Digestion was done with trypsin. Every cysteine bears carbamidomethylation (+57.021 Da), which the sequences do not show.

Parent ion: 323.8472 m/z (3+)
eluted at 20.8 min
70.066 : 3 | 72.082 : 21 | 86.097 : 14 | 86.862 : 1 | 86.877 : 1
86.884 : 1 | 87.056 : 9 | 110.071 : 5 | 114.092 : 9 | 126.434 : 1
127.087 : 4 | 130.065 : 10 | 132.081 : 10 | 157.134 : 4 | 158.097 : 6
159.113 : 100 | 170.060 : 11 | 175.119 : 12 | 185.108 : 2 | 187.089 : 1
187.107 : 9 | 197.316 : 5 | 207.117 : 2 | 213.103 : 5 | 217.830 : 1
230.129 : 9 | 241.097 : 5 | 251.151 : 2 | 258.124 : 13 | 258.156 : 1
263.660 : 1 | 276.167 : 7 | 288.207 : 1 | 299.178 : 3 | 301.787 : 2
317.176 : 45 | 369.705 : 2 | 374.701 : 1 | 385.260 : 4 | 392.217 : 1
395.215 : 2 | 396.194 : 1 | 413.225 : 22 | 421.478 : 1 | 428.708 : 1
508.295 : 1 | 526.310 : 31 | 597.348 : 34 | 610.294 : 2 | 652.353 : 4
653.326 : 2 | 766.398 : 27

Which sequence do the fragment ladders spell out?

A neutral mass of 968.520 Da follows from the precursor at m/z 323.8472 with charge 3+.

In the y series, reading runs from the C-terminus and begins at water plus a proton (19.018):
y1 175.119: +156.101 = R
y2 276.167: +101.048 = T
y3 413.225: +137.058 = H
y4 526.310: +113.085 = L/I
y5 597.348: +71.038 = A
From the end of the y ladder to the whole peptide (MH+): 372.18 = an unread stretch

The steps fix [372.18]ALHTR, where a mass stands for residues that they leave open. Each L may be isoleucine.

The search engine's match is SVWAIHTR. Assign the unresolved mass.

Gap 372.18 -> SVW (372.180)
Whole peptide: calculated 968.519 Da, measured 968.520.

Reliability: firm, 99%
Marked peaks:
159.113: a2
597.348: y5
526.310: y4
766.398: y6-NH3
413.225: y3
72.082: imm. V
86.097: imm. L/I
258.124: int(WA)
175.119: y1
230.129: int(WA-CO)
187.107: b2
276.167: y2
110.071: imm. H
299.178: y5++
207.117: y3++
395.215: y3-H2O
251.151: int(IH)
258.156: y2-H2O
508.295: y4-H2O
392.217: y6++
263.660: y4++